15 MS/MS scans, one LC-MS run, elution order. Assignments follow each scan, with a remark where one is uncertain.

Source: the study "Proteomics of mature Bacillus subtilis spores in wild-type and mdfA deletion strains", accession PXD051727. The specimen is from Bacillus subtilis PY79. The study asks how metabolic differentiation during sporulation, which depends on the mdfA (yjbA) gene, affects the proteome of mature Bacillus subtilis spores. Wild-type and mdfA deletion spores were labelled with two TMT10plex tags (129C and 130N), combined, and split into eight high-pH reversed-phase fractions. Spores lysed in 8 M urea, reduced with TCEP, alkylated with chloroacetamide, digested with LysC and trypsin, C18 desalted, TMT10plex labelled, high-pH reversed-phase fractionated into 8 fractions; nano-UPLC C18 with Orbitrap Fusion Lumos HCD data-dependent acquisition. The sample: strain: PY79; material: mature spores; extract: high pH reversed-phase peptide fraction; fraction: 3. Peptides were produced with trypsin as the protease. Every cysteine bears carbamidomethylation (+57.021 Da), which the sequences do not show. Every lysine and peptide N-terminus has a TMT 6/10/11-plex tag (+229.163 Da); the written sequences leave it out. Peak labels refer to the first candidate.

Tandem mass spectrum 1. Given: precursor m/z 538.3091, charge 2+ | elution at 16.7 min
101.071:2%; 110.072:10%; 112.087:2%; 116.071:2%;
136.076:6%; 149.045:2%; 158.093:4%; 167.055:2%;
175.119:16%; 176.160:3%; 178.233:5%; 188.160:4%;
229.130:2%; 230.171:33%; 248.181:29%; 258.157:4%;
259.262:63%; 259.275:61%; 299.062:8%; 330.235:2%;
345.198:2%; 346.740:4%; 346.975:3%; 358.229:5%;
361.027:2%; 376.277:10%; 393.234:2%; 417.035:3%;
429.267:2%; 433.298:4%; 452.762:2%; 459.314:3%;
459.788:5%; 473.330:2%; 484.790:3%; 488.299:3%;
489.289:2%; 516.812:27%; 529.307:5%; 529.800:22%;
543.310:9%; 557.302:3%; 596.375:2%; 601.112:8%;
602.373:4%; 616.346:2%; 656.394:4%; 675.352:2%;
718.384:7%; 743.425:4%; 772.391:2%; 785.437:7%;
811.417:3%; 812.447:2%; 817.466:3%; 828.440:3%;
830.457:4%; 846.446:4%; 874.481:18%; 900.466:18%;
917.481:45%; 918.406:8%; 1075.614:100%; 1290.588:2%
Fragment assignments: y1 = 175.119; y7 = 718.384; b1 = 358.229; b2 = 429.267; b3 = 543.310; b4 = 656.394; b5 = 743.425; b6 = 830.457; y1-NH3 = 158.093; y2-NH3 = 229.130; b6-H2O = 812.447; a1 = 330.235; precursor-H2O++ = 529.307; precursor-NH3++ = 529.800; precursor = 1075.614; imm. Q = 101.071; imm. R-NH3 = 112.087; tag ion = 230.171
Candidate sequences:
- QANLSSAR 90%
PTMs: only the fixed ones | Formula: C41[13C]4H79N14[15N]O15 | Monoisotopic mass: 1074.5985 Da | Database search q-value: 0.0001

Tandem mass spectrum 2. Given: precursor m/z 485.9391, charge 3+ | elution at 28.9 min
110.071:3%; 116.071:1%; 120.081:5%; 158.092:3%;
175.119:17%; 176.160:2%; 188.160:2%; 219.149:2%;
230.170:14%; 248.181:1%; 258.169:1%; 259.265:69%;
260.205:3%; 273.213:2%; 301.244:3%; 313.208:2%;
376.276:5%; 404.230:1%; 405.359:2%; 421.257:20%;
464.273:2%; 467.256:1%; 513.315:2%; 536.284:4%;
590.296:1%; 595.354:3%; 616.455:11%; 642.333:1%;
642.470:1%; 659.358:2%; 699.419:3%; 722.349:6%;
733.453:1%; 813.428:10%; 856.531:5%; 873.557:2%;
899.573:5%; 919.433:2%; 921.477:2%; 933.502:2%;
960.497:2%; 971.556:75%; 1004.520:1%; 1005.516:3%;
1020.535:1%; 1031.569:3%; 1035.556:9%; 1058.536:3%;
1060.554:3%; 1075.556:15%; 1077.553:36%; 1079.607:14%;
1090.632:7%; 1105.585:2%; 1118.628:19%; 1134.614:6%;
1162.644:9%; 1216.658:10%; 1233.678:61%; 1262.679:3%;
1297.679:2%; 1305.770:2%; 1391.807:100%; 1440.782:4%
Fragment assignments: y1 = 175.119; y3 = 421.257; y4 = 536.284; y6 = 722.349; y7 = 1079.607; b5 = 1035.556; y1-NH3 = 158.092; y3-NH3 = 404.230; b4-CH4SO = 856.531; b5-CH4SO = 971.556; b6-CH4SO = 1118.628; imm. F = 120.081; tag ion = 230.170
Candidate sequences:
- M[Oxidation]KGEDFVR 90%
PTMs: oxidation on M1 | Formula: C58[13C]8H108N14[15N]2O18S | Monoisotopic mass: 1454.7957 Da | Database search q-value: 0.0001

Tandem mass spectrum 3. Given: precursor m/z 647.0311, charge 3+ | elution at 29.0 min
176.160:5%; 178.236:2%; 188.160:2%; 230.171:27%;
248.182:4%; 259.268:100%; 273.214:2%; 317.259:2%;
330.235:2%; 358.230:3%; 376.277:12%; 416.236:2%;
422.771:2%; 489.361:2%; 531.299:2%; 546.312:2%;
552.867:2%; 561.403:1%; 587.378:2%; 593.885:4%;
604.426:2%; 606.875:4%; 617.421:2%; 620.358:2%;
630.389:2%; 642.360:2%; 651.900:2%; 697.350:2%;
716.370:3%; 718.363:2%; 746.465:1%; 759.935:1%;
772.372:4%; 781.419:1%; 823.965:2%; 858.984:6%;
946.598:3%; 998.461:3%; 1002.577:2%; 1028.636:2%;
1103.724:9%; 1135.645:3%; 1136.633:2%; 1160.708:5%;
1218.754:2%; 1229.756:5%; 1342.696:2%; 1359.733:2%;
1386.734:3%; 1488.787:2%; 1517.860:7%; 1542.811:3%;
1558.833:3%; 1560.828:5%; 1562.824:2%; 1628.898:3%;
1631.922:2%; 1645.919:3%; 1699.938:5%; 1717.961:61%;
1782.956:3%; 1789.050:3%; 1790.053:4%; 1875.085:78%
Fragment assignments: y1 = 376.277; y2 = 489.361; y3 = 617.421; y4 = 746.465; y5 = 1103.724; y6 = 1218.754; b1 = 358.230; y9-CH4SO = 1517.860; b5-CH4SO = 772.372; b8-CH4SO = 1386.734; a1 = 330.235; a3 = 546.312; tag ion = 230.171
Candidate sequences:
- QSEM[Oxidation]DKEQLK 90%
PTMs: oxidation on M4 | Formula: C74[13C]12H146N17[15N]3O27S | Monoisotopic mass: 1938.0701 Da | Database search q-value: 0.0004

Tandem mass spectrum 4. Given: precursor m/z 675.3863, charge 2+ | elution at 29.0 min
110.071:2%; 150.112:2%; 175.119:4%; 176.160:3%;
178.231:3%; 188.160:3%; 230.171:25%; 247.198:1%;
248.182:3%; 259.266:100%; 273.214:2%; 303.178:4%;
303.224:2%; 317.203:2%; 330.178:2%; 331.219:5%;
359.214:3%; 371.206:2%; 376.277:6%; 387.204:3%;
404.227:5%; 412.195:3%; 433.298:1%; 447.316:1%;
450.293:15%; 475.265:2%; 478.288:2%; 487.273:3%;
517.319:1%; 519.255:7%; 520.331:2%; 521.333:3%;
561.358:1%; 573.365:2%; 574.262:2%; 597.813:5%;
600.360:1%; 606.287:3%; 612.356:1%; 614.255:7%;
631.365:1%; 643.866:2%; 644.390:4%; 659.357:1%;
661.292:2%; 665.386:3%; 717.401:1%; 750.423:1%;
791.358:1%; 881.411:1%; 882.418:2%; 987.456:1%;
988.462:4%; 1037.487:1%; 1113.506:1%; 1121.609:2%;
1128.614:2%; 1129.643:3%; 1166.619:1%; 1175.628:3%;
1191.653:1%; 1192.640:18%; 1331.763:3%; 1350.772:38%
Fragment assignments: y1 = 376.277; y2 = 433.298; y3 = 520.331; y5 = 750.423; b1 = 359.214; b2 = 487.273; b3 = 600.360; y4-H2O = 631.365; a1 = 331.219; tag ion = 230.171
Candidate sequences:
- EQLTESGK 90%
PTMs: only the fixed ones | Formula: C52[13C]8H102N12[15N]2O20 | Monoisotopic mass: 1348.7604 Da | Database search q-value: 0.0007

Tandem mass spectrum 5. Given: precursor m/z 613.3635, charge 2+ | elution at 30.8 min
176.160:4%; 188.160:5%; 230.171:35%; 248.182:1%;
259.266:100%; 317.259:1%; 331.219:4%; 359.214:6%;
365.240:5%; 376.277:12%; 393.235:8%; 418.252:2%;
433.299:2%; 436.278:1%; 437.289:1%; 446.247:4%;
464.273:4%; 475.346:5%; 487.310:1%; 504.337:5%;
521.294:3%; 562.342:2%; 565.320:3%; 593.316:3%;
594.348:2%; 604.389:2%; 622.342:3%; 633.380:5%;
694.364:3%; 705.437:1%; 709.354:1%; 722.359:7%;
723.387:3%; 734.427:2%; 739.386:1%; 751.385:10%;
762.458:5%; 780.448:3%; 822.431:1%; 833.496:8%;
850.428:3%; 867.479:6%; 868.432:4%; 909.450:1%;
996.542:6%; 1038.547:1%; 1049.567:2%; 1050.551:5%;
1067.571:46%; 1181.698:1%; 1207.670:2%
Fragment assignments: y1 = 376.277; y2 = 475.346; y3 = 604.389; y4 = 705.437; y5 = 762.458; y6 = 833.496; b1 = 393.235; b2 = 464.273; b3 = 521.294; b4 = 622.342; b5 = 751.385; a1 = 365.240; a2 = 436.278; a4 = 594.348; a5 = 723.387; tag ion = 230.171
Candidate sequences:
- YAGTEVK 99%
PTMs: only the fixed ones | Formula: C50[13C]8H94N10[15N]2O16 | Monoisotopic mass: 1224.7120 Da | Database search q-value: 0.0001

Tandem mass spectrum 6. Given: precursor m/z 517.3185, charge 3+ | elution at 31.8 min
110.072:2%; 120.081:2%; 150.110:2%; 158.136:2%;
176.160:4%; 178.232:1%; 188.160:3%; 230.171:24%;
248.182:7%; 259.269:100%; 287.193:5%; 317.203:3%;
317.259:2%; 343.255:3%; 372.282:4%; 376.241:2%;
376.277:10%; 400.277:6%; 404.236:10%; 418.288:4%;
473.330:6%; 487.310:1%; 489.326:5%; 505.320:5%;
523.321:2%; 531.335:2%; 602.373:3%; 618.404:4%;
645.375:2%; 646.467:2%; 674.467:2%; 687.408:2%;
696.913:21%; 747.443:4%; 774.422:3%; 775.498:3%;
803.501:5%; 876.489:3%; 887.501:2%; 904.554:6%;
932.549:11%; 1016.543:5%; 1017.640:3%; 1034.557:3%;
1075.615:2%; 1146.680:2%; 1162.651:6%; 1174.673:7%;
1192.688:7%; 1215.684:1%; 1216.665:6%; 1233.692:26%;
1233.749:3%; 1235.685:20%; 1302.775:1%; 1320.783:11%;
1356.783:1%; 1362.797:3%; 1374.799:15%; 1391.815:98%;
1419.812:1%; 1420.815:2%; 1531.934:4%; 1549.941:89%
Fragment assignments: y1 = 376.277; y2 = 505.320; y3 = 618.404; y4 = 747.443; y5 = 876.489; y6 = 1233.749; b1 = 317.203; b2 = 674.467; b3 = 803.501; b4 = 932.549; b5++ = 523.321; b6 = 1174.673; y2-H2O = 487.310; a2 = 646.467; a4 = 904.554; a6 = 1146.680; precursor = 1549.941; tag ion = 230.171
Candidate sequences:
- SKEELEK 90%
PTMs: only the fixed ones | Formula: C60[13C]12H123N12[15N]3O21 | Monoisotopic mass: 1548.9332 Da | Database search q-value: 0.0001

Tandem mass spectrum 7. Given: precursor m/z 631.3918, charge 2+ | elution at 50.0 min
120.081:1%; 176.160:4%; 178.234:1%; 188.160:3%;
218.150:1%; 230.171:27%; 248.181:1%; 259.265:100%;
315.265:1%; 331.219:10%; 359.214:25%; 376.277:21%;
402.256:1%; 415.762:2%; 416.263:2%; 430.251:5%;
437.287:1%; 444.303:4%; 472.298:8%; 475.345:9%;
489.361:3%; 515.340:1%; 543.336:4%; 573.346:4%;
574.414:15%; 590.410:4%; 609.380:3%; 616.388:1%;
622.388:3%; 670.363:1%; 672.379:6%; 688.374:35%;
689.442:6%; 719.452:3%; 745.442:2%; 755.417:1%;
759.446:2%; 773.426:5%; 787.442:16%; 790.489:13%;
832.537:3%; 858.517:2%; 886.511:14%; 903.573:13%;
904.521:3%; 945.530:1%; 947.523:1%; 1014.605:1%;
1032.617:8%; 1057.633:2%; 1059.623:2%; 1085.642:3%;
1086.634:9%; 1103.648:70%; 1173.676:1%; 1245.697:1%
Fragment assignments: y1 = 376.277; y2 = 475.345; y3 = 574.414; y4 = 689.442; y5 = 790.489; y6 = 903.573; b1 = 359.214; b2 = 472.298; b3 = 573.346; b4 = 688.374; b5 = 787.442; b6 = 886.511; b4-H2O = 670.363; a1 = 331.219; a2 = 444.303; a5 = 759.446; a6 = 858.517; precursor-H2O++ = 622.388; tag ion = 230.171
Candidate sequences:
- EITDVVK 98%
PTMs: only the fixed ones | Formula: C51[13C]8H102N10[15N]2O17 | Monoisotopic mass: 1260.7695 Da | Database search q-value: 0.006

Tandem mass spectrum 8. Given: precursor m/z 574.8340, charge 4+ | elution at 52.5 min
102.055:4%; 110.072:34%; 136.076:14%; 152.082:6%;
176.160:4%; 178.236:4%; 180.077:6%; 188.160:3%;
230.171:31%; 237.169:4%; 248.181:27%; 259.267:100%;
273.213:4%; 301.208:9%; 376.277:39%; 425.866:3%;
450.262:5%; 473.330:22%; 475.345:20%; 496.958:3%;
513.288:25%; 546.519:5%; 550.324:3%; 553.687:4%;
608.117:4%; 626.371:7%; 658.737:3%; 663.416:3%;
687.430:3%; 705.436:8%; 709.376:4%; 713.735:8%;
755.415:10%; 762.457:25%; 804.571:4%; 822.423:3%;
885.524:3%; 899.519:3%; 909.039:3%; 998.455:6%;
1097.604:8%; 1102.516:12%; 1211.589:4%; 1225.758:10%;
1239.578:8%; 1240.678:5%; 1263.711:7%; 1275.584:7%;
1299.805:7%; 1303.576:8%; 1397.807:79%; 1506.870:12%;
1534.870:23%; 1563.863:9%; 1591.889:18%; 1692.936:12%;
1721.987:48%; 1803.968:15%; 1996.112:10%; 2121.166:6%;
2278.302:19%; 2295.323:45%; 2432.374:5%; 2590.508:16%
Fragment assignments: y1 = 376.277; y2 = 475.345; y4 = 705.436; y5 = 762.457; y6 = 899.519; y6++ = 450.262; y14 = 1996.112; b1 = 301.208; b3 = 513.288; b4 = 626.371; b5 = 755.415; b7 = 1225.758; b9 = 1397.807; b10 = 1534.870; b11 = 1591.889; y4-H2O = 687.430; b13-H2O = 1803.968; a1 = 273.213; a10 = 1506.870; imm. E = 102.055; imm. H = 110.072; tag ion = 230.171
Candidate sequences:
- APDLELKGDHGETVK 99%
PTMs: only the fixed ones | Formula: C93[13C]12H173N22[15N]3O31 | Monoisotopic mass: 2295.3043 Da | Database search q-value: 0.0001

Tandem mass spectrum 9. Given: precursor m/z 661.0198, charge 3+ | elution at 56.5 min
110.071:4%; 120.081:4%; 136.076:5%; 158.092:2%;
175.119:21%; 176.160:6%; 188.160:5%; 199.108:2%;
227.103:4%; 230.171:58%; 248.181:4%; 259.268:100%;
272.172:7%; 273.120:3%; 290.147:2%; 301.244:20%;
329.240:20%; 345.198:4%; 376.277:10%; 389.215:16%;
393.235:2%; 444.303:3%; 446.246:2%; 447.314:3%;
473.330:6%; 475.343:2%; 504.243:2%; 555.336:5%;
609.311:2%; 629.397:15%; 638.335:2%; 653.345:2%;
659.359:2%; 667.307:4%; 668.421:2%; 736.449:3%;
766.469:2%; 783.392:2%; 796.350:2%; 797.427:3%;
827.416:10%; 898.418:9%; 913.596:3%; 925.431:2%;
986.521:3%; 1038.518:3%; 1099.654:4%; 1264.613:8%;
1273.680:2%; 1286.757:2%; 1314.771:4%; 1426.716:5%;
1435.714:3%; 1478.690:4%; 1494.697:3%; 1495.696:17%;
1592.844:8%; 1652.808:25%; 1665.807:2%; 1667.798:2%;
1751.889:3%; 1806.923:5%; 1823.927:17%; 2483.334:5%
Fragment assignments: y1 = 175.119; y2 = 290.147; y3 = 389.215; y4 = 504.243; y5 = 667.307; y6 = 796.350; y9 = 1426.716; y11 = 1652.808; b1 = 329.240; b3 = 555.336; b4 = 668.421; b9 = 1592.844; y1-NH3 = 158.092; y2-NH3 = 273.120; a1 = 301.244; int PELCKE = 986.521; imm. Y = 136.076; tag ion = 230.171
Candidate sequences:
- VPELCKEYDVDR 99%
PTMs: only the fixed ones | Formula: C81[13C]8H143N19[15N]2O27S | Monoisotopic mass: 1980.0392 Da | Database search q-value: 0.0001

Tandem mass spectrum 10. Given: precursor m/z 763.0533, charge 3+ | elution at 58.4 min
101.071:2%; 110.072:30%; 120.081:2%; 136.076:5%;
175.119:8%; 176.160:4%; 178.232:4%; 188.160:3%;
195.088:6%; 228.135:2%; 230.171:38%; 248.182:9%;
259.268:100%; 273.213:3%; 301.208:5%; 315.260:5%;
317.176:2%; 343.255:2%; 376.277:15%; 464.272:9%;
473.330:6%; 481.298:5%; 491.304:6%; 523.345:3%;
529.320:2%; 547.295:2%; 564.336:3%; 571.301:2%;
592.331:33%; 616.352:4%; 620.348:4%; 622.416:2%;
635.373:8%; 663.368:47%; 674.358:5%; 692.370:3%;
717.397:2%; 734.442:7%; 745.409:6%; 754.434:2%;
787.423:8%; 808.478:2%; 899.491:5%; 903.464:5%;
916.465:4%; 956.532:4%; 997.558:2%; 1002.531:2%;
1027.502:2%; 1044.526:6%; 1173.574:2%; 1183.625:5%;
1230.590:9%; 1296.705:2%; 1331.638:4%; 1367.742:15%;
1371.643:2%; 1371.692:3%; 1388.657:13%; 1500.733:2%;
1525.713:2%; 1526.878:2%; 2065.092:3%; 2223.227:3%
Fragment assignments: y1 = 175.119; y6 = 787.423; y7 = 916.465; y8 = 1044.526; y9 = 1173.574; y10 = 1230.590; y11 = 1331.638; y12 = 1388.657; y13 = 1525.713; b1 = 301.208; b2 = 464.272; b3 = 592.331; b4 = 663.368; b6 = 899.491; b11 = 1371.692; b12 = 1500.733; y4-NH3 = 571.301; y8-NH3 = 1027.502; y12-NH3 = 1371.643; b5-NH3 = 745.409; a1 = 273.213; a3 = 564.336; a4 = 635.373; int HG = 195.088; imm. Q = 101.071; imm. H = 110.072; imm. Y = 136.076; tag ion = 230.171
Candidate sequences:
- AYQAVHGTGEQEAQNWLR 99%
PTMs: only the fixed ones | Formula: C97[13C]4H152N29[15N]O31 | Monoisotopic mass: 2286.1344 Da | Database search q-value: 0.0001

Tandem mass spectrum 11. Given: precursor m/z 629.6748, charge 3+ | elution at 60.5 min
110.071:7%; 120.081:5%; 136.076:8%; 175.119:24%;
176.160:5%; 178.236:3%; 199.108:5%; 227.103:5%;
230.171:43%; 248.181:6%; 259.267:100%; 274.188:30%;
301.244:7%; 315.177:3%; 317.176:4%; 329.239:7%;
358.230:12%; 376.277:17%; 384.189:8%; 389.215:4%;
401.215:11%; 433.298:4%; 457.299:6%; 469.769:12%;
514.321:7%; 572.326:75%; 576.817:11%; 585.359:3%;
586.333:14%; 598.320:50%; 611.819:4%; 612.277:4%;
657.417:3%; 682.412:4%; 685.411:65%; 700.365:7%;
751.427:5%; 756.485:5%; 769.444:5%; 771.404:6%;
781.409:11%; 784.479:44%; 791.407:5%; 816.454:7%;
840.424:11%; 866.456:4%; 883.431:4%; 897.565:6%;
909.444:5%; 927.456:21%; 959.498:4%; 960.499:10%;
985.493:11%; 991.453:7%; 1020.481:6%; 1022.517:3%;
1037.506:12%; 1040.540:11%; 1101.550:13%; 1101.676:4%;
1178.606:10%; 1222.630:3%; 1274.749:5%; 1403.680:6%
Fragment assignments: y1 = 175.119; y6 = 791.407; y8 = 959.498; b1 = 358.230; b3 = 585.359; imm. Y = 136.076; tag ion = 230.171
Candidate sequences:
- QLNTEIPAPVQYER 50%
Likely also present: QVDLVLSGM[Oxidation]TPTPER, charge 3, m/z 630.01; its peaks: y3 = 401.215; b2 = 457.299; b3 = 572.326; b4 = 685.411; y6 = 700.365; b5 = 784.479; b6 = 897.565; y9 = 991.453

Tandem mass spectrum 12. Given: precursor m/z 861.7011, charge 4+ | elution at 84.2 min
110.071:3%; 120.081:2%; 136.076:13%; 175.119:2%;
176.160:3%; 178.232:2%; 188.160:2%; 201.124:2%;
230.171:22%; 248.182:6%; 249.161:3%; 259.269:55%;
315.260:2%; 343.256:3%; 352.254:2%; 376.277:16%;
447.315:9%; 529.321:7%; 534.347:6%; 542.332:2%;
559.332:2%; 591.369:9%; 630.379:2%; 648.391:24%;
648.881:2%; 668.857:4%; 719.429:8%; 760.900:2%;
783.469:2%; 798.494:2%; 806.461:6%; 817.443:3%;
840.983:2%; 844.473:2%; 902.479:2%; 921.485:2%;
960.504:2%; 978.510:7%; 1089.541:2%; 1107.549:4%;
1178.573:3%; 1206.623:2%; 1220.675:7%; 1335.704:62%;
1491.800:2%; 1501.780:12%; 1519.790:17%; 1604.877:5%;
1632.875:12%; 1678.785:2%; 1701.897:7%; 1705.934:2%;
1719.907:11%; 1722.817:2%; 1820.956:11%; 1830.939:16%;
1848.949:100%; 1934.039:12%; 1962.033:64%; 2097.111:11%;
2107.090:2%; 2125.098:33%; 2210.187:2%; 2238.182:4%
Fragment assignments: y1 = 376.277; y2 = 447.315; y3 = 534.347; y4 = 591.369; y5 = 648.391; y6 = 719.429; y7 = 806.461; y8 = 921.485; y9 = 978.510; y10 = 1107.549; y11 = 1206.623; b1 = 343.256; b3 = 529.321; b7 = 1220.675; b8 = 1335.704; b10 = 1519.790; b11 = 1632.875; b12 = 1719.907; b13 = 1848.949; b14 = 1962.033; b15 = 2125.098; b16 = 2238.182; y5-H2O = 630.379; y9-H2O = 960.504; y10-H2O = 1089.541; b10-H2O = 1501.780; b12-H2O = 1701.897; b13-H2O = 1830.939; b15-H2O = 2107.090; a1 = 315.260; a10 = 1491.800; a11 = 1604.877; a13 = 1820.956; a14 = 1934.039; a15 = 2097.111; a16 = 2210.187; int SI = 201.124; imm. Y = 136.076; tag ion = 230.171
Candidate sequences:
- LADCSSKDPSISELYIVEGDSAGGSAK 99%
PTMs: only the fixed ones | Formula: C139[13C]12H246N33[15N]3O52S | Monoisotopic mass: 3442.7746 Da | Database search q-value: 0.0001

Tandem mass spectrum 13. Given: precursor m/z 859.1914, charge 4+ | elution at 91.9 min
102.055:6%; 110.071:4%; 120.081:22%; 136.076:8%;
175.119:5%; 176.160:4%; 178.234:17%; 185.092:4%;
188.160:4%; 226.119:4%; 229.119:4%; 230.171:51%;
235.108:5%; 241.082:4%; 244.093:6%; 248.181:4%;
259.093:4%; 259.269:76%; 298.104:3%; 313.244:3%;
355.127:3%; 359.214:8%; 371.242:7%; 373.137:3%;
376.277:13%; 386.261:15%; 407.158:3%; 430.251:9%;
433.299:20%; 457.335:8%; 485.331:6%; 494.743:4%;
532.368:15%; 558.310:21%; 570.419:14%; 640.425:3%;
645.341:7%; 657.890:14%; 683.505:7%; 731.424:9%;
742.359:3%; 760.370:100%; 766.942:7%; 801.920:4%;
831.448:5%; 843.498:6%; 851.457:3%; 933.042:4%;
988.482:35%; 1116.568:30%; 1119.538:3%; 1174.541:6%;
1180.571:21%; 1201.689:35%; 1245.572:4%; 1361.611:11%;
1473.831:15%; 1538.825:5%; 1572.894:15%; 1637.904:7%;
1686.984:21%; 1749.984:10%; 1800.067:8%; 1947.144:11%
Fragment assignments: y1 = 175.119; b1 = 359.214; b2 = 430.251; b3 = 558.310; b4 = 645.341; b5 = 760.370; b7 = 988.482; b9 = 1174.541; b10 = 1245.572; y3-CH4SO = 371.242; y10-CH4SO = 1180.571; y13-CH4SO = 1749.984; b5-H2O = 742.359; int GAD = 244.093; int EGAD = 373.137; int IVK = 570.419; int LIVK = 683.505; imm. E = 102.055; imm. F = 120.081; imm. Y = 136.076; tag ion = 230.171
Candidate sequences:
- EAQSDVEEGADFLIVKPSLSYM[Oxidation]DIM[Oxidation]R 90%
PTMs: oxidation on M22 and oxidation on M25 | Formula: C144[13C]8H243N33[15N]2O50S2 | Monoisotopic mass: 3432.7199 Da | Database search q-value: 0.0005

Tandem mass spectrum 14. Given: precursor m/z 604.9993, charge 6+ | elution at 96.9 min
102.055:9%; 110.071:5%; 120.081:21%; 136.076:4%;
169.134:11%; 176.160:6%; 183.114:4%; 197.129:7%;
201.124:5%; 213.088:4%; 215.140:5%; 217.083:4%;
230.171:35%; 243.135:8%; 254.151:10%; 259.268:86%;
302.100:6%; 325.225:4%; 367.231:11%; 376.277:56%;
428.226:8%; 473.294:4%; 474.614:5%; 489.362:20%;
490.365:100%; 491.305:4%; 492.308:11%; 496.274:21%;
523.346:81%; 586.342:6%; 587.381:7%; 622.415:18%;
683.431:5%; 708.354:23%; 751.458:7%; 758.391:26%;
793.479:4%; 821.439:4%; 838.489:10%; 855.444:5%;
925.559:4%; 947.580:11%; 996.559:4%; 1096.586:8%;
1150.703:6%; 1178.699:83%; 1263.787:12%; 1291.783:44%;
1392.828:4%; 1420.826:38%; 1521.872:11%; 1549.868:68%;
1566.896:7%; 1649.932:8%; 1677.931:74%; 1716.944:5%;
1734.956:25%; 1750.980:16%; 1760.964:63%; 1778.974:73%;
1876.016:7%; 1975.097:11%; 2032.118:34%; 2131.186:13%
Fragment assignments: y1 = 376.277; y2 = 523.346; y3 = 622.415; y4 = 751.458; y5 = 838.489; b1 = 367.231; b2 = 496.274; b4 = 708.354; b5 = 821.439; b6 = 1178.699; b7 = 1291.783; b8 = 1420.826; b9 = 1549.868; b10 = 1677.931; b11 = 1778.974; b12 = 1876.016; b13 = 1975.097; b14 = 2032.118; b15 = 2131.186; b11-H2O = 1760.964; a6 = 1150.703; a7 = 1263.787; a8 = 1392.828; a9 = 1521.872; a10 = 1649.932; a11 = 1750.980; int PV-CO = 169.134; int LS-H2O = 183.114; int PV = 197.129; int LS = 201.124; int PD = 213.088; int IE-CO = 215.140; int SE = 217.083; int IE = 243.135; int PVG = 254.151; int ADD = 302.100; int PDLK = 683.431; int PDLKIE = 925.559; imm. E = 102.055; imm. H = 110.071; imm. F = 120.081; tag ion = 230.171
Candidate sequences:
- HEPDLKIEEQTPVGVLEADDLSEVFK 99%
PTMs: only the fixed ones | Formula: C154[13C]12H265N34[15N]3O52 | Monoisotopic mass: 3623.9543 Da | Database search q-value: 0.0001

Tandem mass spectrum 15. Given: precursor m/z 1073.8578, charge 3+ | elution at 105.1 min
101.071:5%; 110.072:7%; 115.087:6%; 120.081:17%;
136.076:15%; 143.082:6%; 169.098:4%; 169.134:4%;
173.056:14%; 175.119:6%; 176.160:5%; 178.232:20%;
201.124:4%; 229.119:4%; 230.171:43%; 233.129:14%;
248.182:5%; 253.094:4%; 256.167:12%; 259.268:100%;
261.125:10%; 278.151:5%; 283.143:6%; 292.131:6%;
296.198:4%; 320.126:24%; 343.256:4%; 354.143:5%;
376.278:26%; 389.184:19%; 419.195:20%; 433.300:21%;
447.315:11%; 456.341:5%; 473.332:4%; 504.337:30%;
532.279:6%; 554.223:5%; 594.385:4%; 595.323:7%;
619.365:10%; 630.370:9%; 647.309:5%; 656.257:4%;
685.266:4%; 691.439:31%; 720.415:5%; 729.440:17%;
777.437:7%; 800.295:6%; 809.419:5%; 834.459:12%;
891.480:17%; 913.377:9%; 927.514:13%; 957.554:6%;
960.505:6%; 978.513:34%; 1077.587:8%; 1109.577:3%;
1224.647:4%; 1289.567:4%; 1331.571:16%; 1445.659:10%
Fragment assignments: y1 = 175.119; y5 = 595.323; y7 = 809.419; b4 = 630.370; b5 = 729.440; b7 = 957.554; imm. F = 120.081; imm. Y = 136.076; tag ion = 230.171
Candidate sequences:
- AESLVIDEADLM[Oxidation]LDM[Oxidation]GFLADVDYIGSR 60%